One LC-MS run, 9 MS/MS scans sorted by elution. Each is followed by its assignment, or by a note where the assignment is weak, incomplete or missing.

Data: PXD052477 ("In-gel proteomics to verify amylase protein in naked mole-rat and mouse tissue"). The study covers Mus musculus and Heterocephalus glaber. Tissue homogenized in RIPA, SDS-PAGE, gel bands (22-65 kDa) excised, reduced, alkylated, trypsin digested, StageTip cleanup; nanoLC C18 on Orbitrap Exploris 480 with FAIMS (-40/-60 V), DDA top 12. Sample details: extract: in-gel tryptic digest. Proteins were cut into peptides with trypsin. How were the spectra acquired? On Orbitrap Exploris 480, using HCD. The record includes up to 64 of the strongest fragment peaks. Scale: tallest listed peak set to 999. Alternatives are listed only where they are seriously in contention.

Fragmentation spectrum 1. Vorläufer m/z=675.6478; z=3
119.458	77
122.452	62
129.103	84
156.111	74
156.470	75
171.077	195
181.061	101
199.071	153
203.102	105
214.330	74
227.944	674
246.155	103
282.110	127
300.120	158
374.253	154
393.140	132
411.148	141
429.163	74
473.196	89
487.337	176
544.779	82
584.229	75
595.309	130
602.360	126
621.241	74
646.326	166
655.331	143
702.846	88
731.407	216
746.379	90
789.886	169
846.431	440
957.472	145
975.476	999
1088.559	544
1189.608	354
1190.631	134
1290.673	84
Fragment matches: 199.071 b2-H2O, 203.102 internal TT, 246.155 y2, 300.120 b3-H2O, 429.163 b4-H2O, 487.337 y4, 544.779 y9++, 595.309 y10++, 602.360 y5, 621.241 b6, 702.846 y12++, 731.407 y6, 746.379 y13++, 789.886 y14++, 846.431 y7, 957.472 y8-H2O, 975.476 y8, 1088.559 y9, 1189.608 y10
First choice: ESTESSNTTIEDEDVK[Methyl]AR (prob. 35%); else ESTESSNTTIEDED[Methyl]VKAR (prob. 35%)
The doubt is over which residue is modified.

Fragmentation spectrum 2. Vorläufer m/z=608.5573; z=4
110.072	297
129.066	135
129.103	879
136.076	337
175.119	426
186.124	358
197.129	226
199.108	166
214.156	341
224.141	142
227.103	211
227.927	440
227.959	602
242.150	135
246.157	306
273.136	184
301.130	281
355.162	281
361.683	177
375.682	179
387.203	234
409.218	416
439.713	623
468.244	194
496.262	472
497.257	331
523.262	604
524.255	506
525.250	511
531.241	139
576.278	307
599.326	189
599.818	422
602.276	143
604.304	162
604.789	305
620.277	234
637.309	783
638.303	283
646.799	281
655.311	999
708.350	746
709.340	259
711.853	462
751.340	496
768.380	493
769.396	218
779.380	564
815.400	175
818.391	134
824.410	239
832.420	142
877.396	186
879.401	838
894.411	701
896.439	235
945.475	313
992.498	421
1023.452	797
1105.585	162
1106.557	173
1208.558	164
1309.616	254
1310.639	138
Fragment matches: 110.072 H immonium, 136.076 Y immonium, 175.119 y1, 186.124 internal GK, 199.108 internal PE-CO, 214.156 a2, 224.141 b2-H2O, 227.103 internal PE, 242.150 b2, 246.157 y2, 273.136 internal FH[Oxidation]-CO, 301.130 internal FH[Oxidation], 355.162 internal PEQ, 375.682 b6-H2O++, 409.218 y3, 439.713 b7-H2O++, 468.244 internal PEQL, 496.262 b8-H2O++, 523.262 y4, 524.255 b4-H2O, 525.250 b4-NH3, 576.278 y10++, 604.304 precursor-NH3++++, 604.789 y11++, 620.277 y5-NH3, 637.309 y5, 646.799 y12-NH3++, 655.311 y12++, 708.350 y6, 711.853 y13++, 751.340 b6-NH3, 768.380 b6, 769.396 b13++, 779.380 y7, 832.420 y15++, 879.401 b7-NH3, 894.411 y8, 896.439 b7, 945.475 y17++, 992.498 b8-NH3, 1023.452 y9, 1105.585 b9-NH3, 1208.558 y11, 1309.616 y12
First choice: QLFH[Oxidation]PEQLITGKEDAANNYAR (prob. 65%)

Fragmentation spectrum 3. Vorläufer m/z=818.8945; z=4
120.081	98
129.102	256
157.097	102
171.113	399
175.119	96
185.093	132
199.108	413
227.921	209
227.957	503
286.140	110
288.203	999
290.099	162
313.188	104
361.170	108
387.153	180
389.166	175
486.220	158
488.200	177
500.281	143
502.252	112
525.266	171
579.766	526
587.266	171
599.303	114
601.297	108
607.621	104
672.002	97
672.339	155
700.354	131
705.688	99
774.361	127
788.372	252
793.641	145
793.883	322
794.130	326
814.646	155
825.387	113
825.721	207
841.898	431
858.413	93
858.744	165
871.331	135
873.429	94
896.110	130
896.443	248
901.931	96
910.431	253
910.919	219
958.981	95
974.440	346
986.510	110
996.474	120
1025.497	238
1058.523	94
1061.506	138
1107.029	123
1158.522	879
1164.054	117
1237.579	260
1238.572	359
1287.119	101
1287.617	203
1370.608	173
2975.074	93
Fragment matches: 120.081 F immonium, 157.097 internal PS-CO, 171.113 a2, 175.119 y1, 185.093 internal PS, 199.108 b2, 286.140 b3, 288.203 y2, 290.099 internal SSD, 313.188 internal PSK, 387.153 internal PSSD, 389.166 internal SSDV, 486.220 internal PSSDV, 488.200 b5, 500.281 y4, 525.266 internal PSKPD, 579.766 y10++, 587.266 b6, 599.303 internal PSSDVL, 700.354 b7, 705.688 b19+++, 788.372 y6, 793.641 y28++++, 814.646 precursor-NH3++++, 825.387 y21+++, 825.721 y21+++ iso1, 841.898 y15++, 858.413 y22+++, 858.744 y22+++ iso1, 896.110 y23+++, 896.443 y23+++ iso1, 910.431 y16++, 974.440 y8, 996.474 y26+++, 1025.497 y27+++, 1061.506 b10, 1158.522 y10, 1164.054 y20++, 1237.579 y21++, 1287.119 y22++, 1287.617 y22++ iso1, 1370.608 y12
First choice: TPSSDVLVFDYTKHPSKPDPSGEC[Propionamide]NPDLR (prob. 75%)

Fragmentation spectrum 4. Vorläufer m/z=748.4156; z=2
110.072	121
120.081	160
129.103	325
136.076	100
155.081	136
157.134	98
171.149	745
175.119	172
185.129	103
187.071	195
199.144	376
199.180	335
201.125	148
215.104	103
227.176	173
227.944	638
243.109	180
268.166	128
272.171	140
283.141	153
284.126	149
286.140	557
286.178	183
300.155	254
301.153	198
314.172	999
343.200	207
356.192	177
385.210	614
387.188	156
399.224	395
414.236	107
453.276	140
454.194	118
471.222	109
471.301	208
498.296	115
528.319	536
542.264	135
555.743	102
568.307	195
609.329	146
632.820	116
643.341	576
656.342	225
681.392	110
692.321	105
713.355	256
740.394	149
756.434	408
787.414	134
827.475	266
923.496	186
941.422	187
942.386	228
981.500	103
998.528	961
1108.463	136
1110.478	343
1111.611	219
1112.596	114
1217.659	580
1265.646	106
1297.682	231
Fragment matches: 155.081 internal GP, 157.134 internal AL-CO, 171.149 a2, 185.129 internal AL, 187.071 internal DA, 199.144 b2, 215.104 internal VD, 243.109 internal GNA, 268.166 y3-H2O, 286.140 internal VDA, 286.178 y3, 300.155 internal DAL, 301.153 internal DGK, 314.172 b3, 343.200 y4, 356.192 internal ALGN, 385.210 b4, 399.224 internal VDAL, 414.236 y9++, 471.301 y5, 498.296 b5, 528.319 y6, 568.307 b12-H2O++, 643.341 y7, 740.394 b8, 756.434 y8, 827.475 y9, 923.496 y10-H2O, 981.500 y11-NH3, 998.528 y11, 1111.611 y12, 1297.682 y14
First choice: VVDALGNAIDGKGPIG (prob. 90%)
Theoretical neutral mass: 1494.8042 Da
Precursor mass error: +8.3 ppm

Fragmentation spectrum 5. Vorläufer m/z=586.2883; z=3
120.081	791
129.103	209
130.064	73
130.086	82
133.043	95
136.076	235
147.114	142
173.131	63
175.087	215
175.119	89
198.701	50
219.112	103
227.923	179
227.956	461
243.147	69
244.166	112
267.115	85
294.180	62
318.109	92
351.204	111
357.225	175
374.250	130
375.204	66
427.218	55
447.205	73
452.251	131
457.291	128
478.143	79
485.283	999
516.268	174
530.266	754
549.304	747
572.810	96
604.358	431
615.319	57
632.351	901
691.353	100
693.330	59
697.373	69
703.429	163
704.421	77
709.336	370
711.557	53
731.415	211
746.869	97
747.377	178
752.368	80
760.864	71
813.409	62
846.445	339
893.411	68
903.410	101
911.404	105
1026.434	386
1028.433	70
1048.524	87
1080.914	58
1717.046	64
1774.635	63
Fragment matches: 120.081 F immonium, 129.103 y1-H2O, 130.086 y1-NH3, 133.043 C(cam) immonium, 147.114 y1, 243.147 b4++, 294.180 y2, 318.109 internal DW[Oxidation], 351.204 y3, 357.225 b3, 375.204 internal QFV, 447.205 y7-H2O++, 452.251 y4, 457.291 a4, 478.143 internal DW[Oxidation]C[Carbamidomethyl], 485.283 b4, 549.304 y5, 604.358 a5, 615.319 b5-NH3, 632.351 b5, 703.429 a6, 709.336 y6, 731.415 b6, 846.445 b7, 911.404 y7, 1026.434 y8, 1048.524 b8
First choice: RSIQFVDW[Oxidation]C[Carbamidomethyl]PTGFK (prob. 90%)
Theoretical neutral mass: 1755.8403 Da
Precursor mass error: +1.6 ppm

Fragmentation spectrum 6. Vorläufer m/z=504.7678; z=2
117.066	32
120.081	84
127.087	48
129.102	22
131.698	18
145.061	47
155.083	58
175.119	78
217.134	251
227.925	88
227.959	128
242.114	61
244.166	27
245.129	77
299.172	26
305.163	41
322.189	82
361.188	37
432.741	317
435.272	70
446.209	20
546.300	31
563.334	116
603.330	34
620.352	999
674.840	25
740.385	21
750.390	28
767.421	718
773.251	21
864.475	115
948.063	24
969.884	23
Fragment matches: 117.066 a2, 120.081 F immonium, 127.087 internal GP-CO, 145.061 b2, 155.083 internal GP, 175.119 y1, 217.134 internal PF-CO, 242.114 b3, 245.129 internal PF, 299.172 internal GQI, 305.163 y2-NH3, 322.189 y2, 432.741 y7++, 435.272 y3, 446.209 b5, 546.300 y4-NH3, 563.334 y4, 603.330 y5-NH3, 620.352 y5, 750.390 y6-NH3, 767.421 y6, 864.475 y7
First choice: SGPFGQIFR (prob. 50%); else SGPFGQLFR (prob. 50%)
The I/L forms fit the peaks equally well.

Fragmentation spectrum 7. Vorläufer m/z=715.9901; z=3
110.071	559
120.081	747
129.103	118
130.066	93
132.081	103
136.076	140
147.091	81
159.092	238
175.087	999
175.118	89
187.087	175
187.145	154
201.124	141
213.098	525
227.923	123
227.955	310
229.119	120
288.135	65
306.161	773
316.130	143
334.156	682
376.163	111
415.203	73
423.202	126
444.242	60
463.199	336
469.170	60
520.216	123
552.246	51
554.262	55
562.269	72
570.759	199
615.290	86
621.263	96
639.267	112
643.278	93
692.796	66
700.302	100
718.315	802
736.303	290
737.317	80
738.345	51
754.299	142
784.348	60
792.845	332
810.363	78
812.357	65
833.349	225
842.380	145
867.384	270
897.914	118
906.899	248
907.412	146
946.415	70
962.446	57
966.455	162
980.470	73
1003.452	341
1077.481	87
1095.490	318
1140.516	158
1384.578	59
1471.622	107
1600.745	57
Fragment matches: 110.071 H immonium, 120.081 F immonium, 136.076 Y immonium, 159.092 W immonium, 201.124 internal IS, 213.098 y2, 229.119 internal EV, 288.135 internal WE-CO, 306.161 a2, 316.130 internal WE, 334.156 b2, 376.163 y3, 423.202 internal HGID, 463.199 b3, 469.170 internal SDEH, 520.216 y5, 562.269 b4, 570.759 y11++, 621.263 y6, 692.796 y13++, 700.302 y7-H2O, 718.315 y7, 736.303 y14++, 792.845 y15++, 833.349 y8, 842.380 b15++, 897.914 y17-H2O++, 906.899 y17++, 946.415 y9, 1003.452 y10, 1140.516 y11, 1384.578 y13, 1471.622 y14
First choice: FWEVISDEHGIDPTGSYHG (prob. 99%)
Theoretical neutral mass: 2144.9439 Da
Precursor mass error: +2.1 ppm

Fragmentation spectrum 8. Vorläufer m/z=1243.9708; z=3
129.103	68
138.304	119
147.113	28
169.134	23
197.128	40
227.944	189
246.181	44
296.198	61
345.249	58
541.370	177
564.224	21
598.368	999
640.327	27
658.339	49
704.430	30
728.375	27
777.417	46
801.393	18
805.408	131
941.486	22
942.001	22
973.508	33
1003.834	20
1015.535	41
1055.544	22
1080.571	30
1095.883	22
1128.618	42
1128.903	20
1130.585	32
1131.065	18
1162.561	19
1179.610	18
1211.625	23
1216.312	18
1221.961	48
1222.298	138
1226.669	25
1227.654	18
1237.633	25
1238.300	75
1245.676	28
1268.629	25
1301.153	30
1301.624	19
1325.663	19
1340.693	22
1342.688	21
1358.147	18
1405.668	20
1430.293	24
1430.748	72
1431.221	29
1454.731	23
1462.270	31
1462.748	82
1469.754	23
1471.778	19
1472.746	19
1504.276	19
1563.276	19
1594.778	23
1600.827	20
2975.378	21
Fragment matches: 129.103 y1-H2O, 147.113 y1, 246.181 y2, 296.198 internal PVV, 345.249 y3, 541.370 y5, 640.327 b6-H2O, 658.339 b6, 704.430 y6, 728.375 b13-NH3++, 777.417 a7, 805.408 b7, 973.508 y17++, 1015.535 b9, 1128.618 b10, 1221.961 precursor-CH4SO+++, 1222.298 precursor-CH4SO+++ iso1, 1237.633 precursor-NH3+++, 1340.693 y12, 1454.731 b13-H2O, 1462.270 y25++, 1469.754 y13, 1472.746 b13
First choice: KLGTEEFPLIDQTFYPNHKEM[Oxidation]LSSTTYPVVVK isolated at M+2 (prob. 55%); else KLGTEEFPLIDQTFYPN[Deamidated]HKEM[Oxidation]LSSTTYPVVVK isolated at M+1 (prob. 30%)
The extra dalton could be deamidation or an isotope peak.

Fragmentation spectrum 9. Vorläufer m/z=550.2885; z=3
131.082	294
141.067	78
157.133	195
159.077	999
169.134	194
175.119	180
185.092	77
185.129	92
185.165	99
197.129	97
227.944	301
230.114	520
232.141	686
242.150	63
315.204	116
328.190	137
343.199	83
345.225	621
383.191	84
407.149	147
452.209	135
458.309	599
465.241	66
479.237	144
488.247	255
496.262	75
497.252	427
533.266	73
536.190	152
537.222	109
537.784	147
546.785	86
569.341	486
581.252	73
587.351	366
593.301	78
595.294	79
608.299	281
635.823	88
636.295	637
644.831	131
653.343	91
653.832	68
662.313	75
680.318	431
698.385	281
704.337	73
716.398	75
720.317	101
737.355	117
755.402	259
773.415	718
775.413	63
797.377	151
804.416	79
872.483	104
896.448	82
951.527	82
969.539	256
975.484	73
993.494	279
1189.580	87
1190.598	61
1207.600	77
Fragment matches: 131.082 a2, 141.067 b2-H2O, 157.133 internal AI-CO, 159.077 b2, 169.134 internal VP-CO, 175.119 y1, 185.129 internal AI, 197.129 internal VP, 230.114 b3, 232.141 y2, 242.150 internal GAI, 315.204 a4, 343.199 b4, 345.225 y3, 383.191 internal PVGE, 458.309 y4, 569.341 y5-H2O, 581.252 b6, 587.351 y5, 595.294 y11-H2O++, 644.831 y12-H2O++, 653.832 y12++, 662.313 b7-H2O, 680.318 b7, 698.385 y6-H2O, 716.398 y6, 755.402 y7-H2O, 773.415 y7, 872.483 y8, 951.527 y9-H2O, 969.539 y9, 1189.580 y11-H2O, 1207.600 y11
First choice: TGAIVDVPVGEELLGR + an aluminium ion in place of three protons (+23.958 Da) (site open) (prob. 90%)